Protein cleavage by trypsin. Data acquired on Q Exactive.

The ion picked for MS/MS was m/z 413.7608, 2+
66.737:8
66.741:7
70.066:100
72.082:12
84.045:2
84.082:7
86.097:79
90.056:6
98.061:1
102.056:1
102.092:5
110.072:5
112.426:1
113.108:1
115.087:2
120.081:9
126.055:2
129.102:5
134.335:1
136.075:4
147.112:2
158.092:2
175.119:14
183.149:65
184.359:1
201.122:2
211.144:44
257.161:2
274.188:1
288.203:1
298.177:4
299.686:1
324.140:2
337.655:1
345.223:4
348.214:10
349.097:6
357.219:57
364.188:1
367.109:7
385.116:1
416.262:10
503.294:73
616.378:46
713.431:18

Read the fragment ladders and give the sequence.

From precursor m/z 413.7608 and charge 2+, the neutral mass comes to 825.507 Da.

y series (read from the C-terminus; start 19.018, water plus a proton):
y1 175.119: +156.101 = R
y2 274.188: +99.069 = V
y3 345.223: +71.035 = A
y4 416.262: +71.039 = A
y5 503.294: +87.032 = S
y6 616.378: +113.084 = L/I
y7 713.431: +97.053 = P
Remainder from the last y ion to MH+: 113.08 = L/I

LPLSAAVR, calculated mass 825.507 Da, is the peptide that was matched. Caveat: nothing in these steps tells L from I.

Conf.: 0.99
Marked peaks: 70.07 (P immonium); 72.08 (V immonium); 86.10 (L/I immonium); 158.09 (y1-NH3); 175.12 (y1); 183.15 (a2); 201.12 (int. LS); 211.14 (b2); 257.16 (y2-NH3); 274.19 (y2); 298.18 (int. PLS); 299.69 (y6-H2O++); 345.22 (y3); 348.21 (y7-H2O++); 357.22 (y7++); 416.26 (y4); 503.29 (y5); 616.38 (y6); 713.43 (y7)